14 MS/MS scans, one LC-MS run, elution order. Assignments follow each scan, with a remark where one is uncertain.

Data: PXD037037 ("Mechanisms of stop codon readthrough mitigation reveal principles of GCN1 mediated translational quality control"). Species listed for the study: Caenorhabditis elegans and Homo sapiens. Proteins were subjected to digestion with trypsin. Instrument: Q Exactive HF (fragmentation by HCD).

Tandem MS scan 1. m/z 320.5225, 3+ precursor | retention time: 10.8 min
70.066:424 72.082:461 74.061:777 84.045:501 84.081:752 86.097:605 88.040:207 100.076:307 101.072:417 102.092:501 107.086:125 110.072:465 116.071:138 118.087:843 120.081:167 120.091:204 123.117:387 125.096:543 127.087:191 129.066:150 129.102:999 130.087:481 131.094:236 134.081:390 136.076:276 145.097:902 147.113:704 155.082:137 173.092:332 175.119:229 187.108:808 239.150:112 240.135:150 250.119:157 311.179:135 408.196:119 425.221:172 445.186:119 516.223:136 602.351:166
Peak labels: 70.066 -> Imm-P, 74.061 -> y1(2+), 84.045 -> Imm-Q-NH3, 84.081 -> Imm-K-NH3, 86.097 -> Imm-L/I, 101.072 -> Imm-Q, 129.102 -> y1-H2O, 130.087 -> y1-NH3, 147.113 -> y1, 602.351 -> y6
Sequence: TQKPTGSLK
Conf.: 35%

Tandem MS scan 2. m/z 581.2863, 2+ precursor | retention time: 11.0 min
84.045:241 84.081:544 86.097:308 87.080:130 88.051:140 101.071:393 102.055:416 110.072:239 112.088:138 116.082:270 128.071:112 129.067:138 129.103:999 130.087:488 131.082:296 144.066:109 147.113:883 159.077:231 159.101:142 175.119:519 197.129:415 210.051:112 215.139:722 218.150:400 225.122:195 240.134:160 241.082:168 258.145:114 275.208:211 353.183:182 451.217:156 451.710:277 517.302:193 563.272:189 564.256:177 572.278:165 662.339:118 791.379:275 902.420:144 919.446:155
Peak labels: 84.045 -> Imm-E-H2O, 84.081 -> Imm-K-NH3, 86.097 -> Imm-L/I, 101.071 -> Imm-Q, 102.055 -> a1, 129.103 -> y1-H2O, 130.087 -> y1-NH3, 147.113 -> y1, 215.139 -> a2, 225.122 -> b2-H2O, 258.145 -> y4-H2O(2+), 275.208 -> y2, 353.183 -> b3-H2O, 451.217 -> y7-H2O(2+), 451.710 -> y7-NH3(2+), 572.278 -> prec-H2O(2+), 662.339 -> y5, 791.379 -> y6, 902.420 -> y7-NH3, 919.446 -> y7
Sequence: ELQEEEEKK
Conf.: 95%
Formula: C48H80N12O21 | Monoisotopic mass: 1160.5561 Da | Backbone bonds with an ion: 5 of 8 | Taxon: Caenorhabditis elegans | Order not shown by the fragments: E1-L2

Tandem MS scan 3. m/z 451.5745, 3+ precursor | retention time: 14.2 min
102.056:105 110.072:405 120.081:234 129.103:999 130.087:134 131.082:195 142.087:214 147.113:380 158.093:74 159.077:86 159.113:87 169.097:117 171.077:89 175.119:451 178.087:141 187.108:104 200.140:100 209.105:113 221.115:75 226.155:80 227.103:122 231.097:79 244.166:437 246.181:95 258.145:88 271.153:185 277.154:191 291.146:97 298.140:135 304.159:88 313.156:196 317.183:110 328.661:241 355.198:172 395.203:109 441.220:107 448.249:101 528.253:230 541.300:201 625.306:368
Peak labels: 102.056 -> a1, 129.103 -> y1-H2O, 130.087 -> y1-NH3, 147.113 -> y1, 187.108 -> y3(2+), 226.155 -> y2-H2O, 231.097 -> a2, 244.166 -> y2, 271.153 -> y5(2+), 298.140 -> internal-PAE, 355.198 -> y3-H2O, 448.249 -> y8(2+), 541.300 -> y5
Sequence: EEAKPEKPAEPK
Conf.: 90%
Formula: C59H97N15O21 | Monoisotopic mass: 1351.6983 Da | Backbone bonds with an ion: 5 of 11 | Taxon: Caenorhabditis elegans | Order not shown by the fragments: E1-K4, P5-K7, P8-A9

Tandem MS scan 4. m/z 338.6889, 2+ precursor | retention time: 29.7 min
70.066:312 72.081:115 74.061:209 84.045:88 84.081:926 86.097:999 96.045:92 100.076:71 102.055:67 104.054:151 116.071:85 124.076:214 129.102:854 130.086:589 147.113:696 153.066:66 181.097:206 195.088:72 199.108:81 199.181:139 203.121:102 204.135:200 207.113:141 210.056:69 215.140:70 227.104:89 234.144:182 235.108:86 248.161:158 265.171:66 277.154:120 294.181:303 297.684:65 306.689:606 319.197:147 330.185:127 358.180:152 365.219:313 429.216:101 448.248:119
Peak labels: -
Sequence: unassigned

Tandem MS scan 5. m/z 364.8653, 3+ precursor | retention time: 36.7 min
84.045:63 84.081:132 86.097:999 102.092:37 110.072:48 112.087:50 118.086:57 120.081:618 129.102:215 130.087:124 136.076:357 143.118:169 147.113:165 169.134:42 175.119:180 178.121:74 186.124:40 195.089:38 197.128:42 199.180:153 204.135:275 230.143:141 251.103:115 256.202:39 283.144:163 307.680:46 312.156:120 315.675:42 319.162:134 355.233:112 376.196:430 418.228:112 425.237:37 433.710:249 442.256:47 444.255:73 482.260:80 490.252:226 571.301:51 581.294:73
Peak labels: 84.045 -> Imm-E-H2O, 86.097 -> Imm-L/I, 112.087 -> Imm-R-NH3, 136.076 -> Imm-Y, 175.119 -> y1, 199.180 -> a2, 230.143 -> y3(2+), 376.196 -> y5(2+), 433.710 -> y6(2+), 442.256 -> y3-NH3, 490.252 -> y7(2+), 571.301 -> y4-NH3
Sequence: LLDYEQRR
Conf.: 85%
Formula: C47H77N15O15 | Monoisotopic mass: 1091.5724 Da | Backbone bonds with an ion: 5 of 7 | Order not shown by the fragments: Y4-E5, Q6-R7

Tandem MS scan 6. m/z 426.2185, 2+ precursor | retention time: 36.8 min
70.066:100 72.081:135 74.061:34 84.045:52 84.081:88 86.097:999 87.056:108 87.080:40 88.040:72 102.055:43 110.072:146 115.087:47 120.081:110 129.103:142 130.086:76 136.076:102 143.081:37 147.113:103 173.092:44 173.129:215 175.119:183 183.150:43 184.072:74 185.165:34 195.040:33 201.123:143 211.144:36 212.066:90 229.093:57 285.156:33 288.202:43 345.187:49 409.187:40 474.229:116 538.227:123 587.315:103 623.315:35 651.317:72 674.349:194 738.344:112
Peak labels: 84.045 -> Imm-E-H2O, 86.097 -> Imm-L/I, 102.055 -> Imm-E, 173.129 -> a2, 175.119 -> y1, 201.123 -> b2, 345.187 -> y3-CH4SO, 409.187 -> y3, 474.229 -> y4-CH4SO, 538.227 -> y4, 587.315 -> y5-CH4SO, 651.317 -> y5, 674.349 -> y6-CH4SO, 738.344 -> y6
Sequence: LSIEM(+15.99)SR
Conf.: 85%
Formula: C34H62N10O13S | Monoisotopic mass: 850.4219 Da | Backbone bonds with an ion: 5 of 6 | Taxon: Caenorhabditis elegans | Order not shown by the fragments: M5-S6

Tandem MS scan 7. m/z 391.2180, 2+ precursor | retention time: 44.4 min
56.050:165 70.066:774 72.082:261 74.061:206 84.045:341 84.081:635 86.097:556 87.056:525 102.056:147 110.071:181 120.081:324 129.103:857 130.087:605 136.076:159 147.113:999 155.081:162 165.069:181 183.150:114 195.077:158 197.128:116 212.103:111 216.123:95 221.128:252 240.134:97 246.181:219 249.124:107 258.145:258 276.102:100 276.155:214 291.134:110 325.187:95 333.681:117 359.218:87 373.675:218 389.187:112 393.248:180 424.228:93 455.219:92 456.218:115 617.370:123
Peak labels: -
Sequence: unassigned

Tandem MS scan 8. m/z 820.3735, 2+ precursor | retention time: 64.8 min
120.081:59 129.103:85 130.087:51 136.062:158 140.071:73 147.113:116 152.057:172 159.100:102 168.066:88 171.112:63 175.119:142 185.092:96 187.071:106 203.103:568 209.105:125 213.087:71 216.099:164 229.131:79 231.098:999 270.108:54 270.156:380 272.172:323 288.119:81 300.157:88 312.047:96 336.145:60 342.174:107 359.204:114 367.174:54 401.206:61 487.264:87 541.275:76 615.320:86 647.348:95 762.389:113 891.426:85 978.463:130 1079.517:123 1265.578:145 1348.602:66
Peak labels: -
Sequence: unidentified

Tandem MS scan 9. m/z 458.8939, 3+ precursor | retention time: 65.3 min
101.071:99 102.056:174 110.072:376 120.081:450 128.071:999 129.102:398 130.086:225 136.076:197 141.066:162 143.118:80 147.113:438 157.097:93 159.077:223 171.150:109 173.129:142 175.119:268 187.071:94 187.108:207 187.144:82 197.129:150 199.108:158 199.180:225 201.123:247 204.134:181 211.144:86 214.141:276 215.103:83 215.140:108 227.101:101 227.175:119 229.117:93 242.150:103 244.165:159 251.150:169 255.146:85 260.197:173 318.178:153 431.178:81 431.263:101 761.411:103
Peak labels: 102.056 -> Imm-E, 110.072 -> Imm-H, 120.081 -> Imm-F, 129.102 -> y1-H2O, 130.086 -> y1-NH3, 147.113 -> y1, 159.077 -> a2, 187.071 -> b2, 187.108 -> y2-NH3, 204.134 -> y2, 318.178 -> y3, 431.263 -> y4
Sequence: GELHFADSSLNGK
Conf.: 85%
Formula: C59H91N17O21 | Monoisotopic mass: 1373.6575 Da | Backbone bonds with an ion: 5 of 12 | Taxon: Caenorhabditis elegans | Order not shown by the fragments: G1-E2, L3-S9

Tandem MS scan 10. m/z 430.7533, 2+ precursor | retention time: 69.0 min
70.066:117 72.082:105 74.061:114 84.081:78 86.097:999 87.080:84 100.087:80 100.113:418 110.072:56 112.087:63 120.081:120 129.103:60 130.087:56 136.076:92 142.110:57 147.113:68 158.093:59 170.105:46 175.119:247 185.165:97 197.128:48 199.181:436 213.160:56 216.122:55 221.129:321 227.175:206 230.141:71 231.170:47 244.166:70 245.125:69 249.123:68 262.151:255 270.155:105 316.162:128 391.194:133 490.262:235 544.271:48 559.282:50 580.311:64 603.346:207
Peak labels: 72.082 -> Imm-V, 74.061 -> a1, 86.097 -> Imm-L/I, 112.087 -> Imm-R-NH3, 158.093 -> y1-NH3, 175.119 -> y1, 185.165 -> internal-LV-CO, 213.160 -> internal-LV, 245.125 -> y2-NH3, 262.151 -> y2, 391.194 -> y3, 490.262 -> y4, 603.346 -> y5
Sequence: TRLVESR
Conf.: 95%
Formula: C35H65N13O12 | Monoisotopic mass: 859.4876 Da | Backbone bonds with an ion: 5 of 6 | Taxon: Homo sapiens | Order not shown by the fragments: T1-R2

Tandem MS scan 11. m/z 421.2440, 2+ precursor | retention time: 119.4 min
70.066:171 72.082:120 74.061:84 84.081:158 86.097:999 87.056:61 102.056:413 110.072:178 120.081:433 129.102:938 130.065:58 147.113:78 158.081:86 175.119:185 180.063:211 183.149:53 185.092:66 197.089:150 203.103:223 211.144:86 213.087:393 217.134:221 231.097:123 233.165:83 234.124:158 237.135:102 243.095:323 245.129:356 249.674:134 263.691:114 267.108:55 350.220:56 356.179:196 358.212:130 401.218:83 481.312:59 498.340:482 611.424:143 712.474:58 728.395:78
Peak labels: -
Sequence: none found

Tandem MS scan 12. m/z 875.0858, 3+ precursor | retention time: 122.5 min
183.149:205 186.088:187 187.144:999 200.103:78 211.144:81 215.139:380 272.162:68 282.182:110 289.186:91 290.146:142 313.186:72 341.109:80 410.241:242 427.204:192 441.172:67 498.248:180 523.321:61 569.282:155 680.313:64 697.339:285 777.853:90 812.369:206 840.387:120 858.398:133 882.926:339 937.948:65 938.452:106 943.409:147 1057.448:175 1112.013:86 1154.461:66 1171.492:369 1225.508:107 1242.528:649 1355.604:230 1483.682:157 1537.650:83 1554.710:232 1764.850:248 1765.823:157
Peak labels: -
Sequence: no confident match

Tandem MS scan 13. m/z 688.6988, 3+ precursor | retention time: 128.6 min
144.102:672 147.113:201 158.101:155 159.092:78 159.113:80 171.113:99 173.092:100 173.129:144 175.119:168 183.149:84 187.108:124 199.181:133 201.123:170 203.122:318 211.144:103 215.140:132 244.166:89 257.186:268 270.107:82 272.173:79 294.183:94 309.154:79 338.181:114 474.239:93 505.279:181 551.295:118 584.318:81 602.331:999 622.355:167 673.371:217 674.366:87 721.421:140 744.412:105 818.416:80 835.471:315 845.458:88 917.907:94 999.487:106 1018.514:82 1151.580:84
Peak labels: -
Sequence: not identified

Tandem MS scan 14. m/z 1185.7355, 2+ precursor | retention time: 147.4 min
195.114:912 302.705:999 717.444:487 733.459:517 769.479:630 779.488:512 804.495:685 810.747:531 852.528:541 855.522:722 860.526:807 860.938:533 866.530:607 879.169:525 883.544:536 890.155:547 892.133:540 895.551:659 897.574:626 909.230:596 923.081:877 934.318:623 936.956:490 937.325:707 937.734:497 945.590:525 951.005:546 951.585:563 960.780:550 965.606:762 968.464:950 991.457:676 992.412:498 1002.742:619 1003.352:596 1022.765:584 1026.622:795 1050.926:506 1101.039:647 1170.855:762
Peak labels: -
Sequence: no confident match